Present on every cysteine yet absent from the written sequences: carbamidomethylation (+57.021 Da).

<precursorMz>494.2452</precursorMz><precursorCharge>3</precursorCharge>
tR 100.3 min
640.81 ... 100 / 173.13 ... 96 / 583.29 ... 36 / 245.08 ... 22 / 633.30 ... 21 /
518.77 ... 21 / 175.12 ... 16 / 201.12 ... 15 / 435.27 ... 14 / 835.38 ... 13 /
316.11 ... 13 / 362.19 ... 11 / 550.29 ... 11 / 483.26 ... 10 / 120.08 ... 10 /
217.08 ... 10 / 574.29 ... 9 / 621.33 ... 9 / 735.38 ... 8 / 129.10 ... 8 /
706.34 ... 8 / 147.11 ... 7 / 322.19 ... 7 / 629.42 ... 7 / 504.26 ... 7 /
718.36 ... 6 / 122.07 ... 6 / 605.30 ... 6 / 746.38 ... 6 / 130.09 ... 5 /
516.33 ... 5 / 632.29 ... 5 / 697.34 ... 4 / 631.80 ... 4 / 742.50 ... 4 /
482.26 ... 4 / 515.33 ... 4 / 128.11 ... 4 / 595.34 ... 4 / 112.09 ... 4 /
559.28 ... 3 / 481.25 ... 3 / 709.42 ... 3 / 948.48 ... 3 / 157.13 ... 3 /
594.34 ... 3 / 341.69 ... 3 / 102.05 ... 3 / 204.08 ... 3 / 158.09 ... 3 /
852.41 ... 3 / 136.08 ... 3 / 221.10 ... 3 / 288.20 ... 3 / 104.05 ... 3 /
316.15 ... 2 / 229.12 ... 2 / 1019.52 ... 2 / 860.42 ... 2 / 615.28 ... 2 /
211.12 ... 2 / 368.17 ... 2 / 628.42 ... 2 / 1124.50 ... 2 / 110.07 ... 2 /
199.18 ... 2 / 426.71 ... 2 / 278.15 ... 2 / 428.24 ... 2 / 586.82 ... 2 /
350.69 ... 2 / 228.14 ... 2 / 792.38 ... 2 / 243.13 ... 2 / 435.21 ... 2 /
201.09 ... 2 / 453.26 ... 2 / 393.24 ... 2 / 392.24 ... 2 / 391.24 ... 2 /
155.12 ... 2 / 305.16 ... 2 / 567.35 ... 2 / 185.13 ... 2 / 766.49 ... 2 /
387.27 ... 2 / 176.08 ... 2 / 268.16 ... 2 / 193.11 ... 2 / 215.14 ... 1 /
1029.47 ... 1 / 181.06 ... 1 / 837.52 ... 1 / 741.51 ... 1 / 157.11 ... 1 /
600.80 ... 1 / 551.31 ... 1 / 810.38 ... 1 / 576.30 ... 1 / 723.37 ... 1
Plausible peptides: {"SLDEAIEFMNRR": 0.99}
Modifications: none; Formula: C62H101N19O21S; Theoretical neutral mass: 1479.7140 Da; Precursor error: -0.2 ppm; Intensity explained: 66%
Ion assignments:
  102.05 Imm-E
  104.05 Imm-M
  112.09 Imm-R-NH3
  120.08 Imm-F
  157.11 y1-H2O
  157.13 AI-CO internal
  158.09 y1-NH3
  173.13 a2
  175.12 y1
  185.13 AI internal
  201.09 EA internal
  201.12 b2
  215.14 IE-CO internal
  217.08 DE-CO internal
  229.12 LD internal
  243.13 IE internal
  245.08 DE internal
  316.11 DEA internal
  316.15 b3
  362.19 y5++
  426.71 y6++
  428.24 y3-NH3
  483.26 y7++
  518.77 y8++
  559.28 y4-NH3
  574.29 y9-H2O++
  576.30 y4
  583.29 y9++
  631.80 y10-H2O++
  632.29 y10-NH3++
  640.81 y10++
  697.34 y11++
  706.34 y5-NH3
  723.37 y5
  835.38 y6-NH3
  852.41 y6
  948.48 y7-NH3
  1019.52 y8-NH3
Further peaks fit a co-eluting peptide: ARFEELNADLFR, charge 3, m/z 494.26; its peaks: b2 228.14, y2 322.19, y3 435.27, b4 504.26, y4 550.29, y5 621.33, b5 633.30, y6 735.38, b6 746.38, b7 860.42

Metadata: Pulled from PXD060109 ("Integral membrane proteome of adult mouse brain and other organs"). Organism of origin: Mus musculus. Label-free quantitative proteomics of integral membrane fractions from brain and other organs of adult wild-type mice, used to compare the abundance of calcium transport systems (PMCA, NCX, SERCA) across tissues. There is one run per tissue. Recorded for this sample: genotype: wild type; material: lung; extract: integral membrane fraction (carbonate-extracted); time: adult. Protein cleavage by trypsin.